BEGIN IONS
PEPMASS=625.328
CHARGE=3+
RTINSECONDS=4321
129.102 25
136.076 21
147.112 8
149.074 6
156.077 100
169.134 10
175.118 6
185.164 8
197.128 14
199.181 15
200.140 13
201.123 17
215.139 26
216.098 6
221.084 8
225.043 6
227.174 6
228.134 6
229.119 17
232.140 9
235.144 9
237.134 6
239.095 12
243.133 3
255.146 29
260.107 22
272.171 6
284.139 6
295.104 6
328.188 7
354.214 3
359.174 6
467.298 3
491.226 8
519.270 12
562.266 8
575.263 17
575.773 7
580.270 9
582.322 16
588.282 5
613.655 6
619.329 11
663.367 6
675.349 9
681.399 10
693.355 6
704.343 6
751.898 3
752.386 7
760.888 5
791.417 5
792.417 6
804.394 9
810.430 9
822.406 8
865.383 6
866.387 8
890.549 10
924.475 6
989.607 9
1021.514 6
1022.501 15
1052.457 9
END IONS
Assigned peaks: 156.077 (y1 +H) | 255.146 (y2 +V) | 354.214 (y3 +V) | 467.298 (y4 +L) | 582.322 (y5 +D) | 681.399 (y6 +V) | 810.430 (y7 +E) | 924.475 (y8 +N) | 751.898 (y13^2+) | 243.133 (b2 +EL) | 580.270 (b5 +EHA) | 693.355 (b6 +L) | 822.406 (b7 +E) | 704.343 (b12^2+) | 760.888 (b13^2+ +L) | 237.134 (y2-H2O) | 792.417 (y7-H2O) | 491.226 (b4-H2O) | 562.266 (b5-H2O) | 675.349 (b6-H2O) | 804.394 (b7-H2O) | 588.282 (b10-H2O^2+) | 215.139 (a2) | 619.329 (precursor-H2O^3+) | 201.123 (EV-CO internal) | 229.119 (EV internal) | 328.188 (VDL internal)
Proposed sequence: ELEHALEKNEVDLVVH
How sure: 0.99
PTMs: none
Explained intensity: 50%
Bonds covered: 13 of 15

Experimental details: The sample analysed here came from Homo sapiens. Erythroid cells differentiated in vitro from cord blood; protein digestion and label-free LC-MS/MS on a Q Exactive. Conditions of this sample: material: cord blood-derived erythroid cells; method: label-free, Q Exactive. Peptides were fragmented with HCD.